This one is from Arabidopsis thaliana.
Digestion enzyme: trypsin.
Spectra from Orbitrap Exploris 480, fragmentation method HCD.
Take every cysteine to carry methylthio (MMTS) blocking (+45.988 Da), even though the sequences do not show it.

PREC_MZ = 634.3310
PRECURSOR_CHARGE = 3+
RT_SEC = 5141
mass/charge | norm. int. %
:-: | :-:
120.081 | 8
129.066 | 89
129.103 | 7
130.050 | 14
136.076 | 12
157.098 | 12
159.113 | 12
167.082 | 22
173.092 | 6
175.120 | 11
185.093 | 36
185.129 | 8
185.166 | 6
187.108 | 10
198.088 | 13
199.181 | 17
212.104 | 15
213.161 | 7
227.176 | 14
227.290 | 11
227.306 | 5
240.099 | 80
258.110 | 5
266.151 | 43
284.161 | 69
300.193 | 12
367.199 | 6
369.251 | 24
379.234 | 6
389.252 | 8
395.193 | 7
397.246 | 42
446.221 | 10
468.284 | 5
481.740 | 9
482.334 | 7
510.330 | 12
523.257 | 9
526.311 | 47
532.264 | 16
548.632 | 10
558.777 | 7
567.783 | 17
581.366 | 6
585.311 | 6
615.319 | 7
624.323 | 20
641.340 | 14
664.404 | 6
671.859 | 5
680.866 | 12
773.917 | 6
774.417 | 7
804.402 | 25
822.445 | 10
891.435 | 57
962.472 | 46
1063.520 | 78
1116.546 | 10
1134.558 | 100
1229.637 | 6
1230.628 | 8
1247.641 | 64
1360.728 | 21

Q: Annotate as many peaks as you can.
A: 1134.56 y10 | 240.10 b2-H2O | 1063.52 y9 | 284.16 int. PSV | 1247.64 y11 | 891.44 y7 | 526.31 y4 | 962.47 y8 | 266.15 int. PSV-H2O | 397.25 int. PSVI | 185.09 int. PS | 804.40 y6 | 167.08 int. PS-H2O | 1360.73 y12 | 624.32 y11++ | 567.78 y10++ | 199.18 int. IL-CO | 532.26 y9++ | 641.34 y5 | 130.05 b1 | 227.18 int. IL | 159.11 int. SV-CO | 136.08 imm Y | 157.10 int. PS-CO | 510.33 int. PSVIL | 300.19 int. SVI | 680.87 y12++ | 175.12 y1 | 1116.55 y10-H2O | 187.11 int. SV | 548.63 y15+++ | 822.45 y15++ | 446.22 y7++ | 523.26 b5-H2O | 481.74 y8++ | 185.13 int. LA | 389.25 y3 | 213.16 int. VI | 558.78 y10-H2O++ | 615.32 y11-H2O++ | 774.42 y14++ 13C | 185.17 int. VI-CO | 1229.64 y11-H2O | 581.37 int. PSVILA | 173.09 int. AT | 773.92 y14++ | 258.11 b2 | 671.86 y12-H2O++

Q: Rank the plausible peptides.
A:
1. [Acetyl]-SQPSVILATASYDHTIR 0.99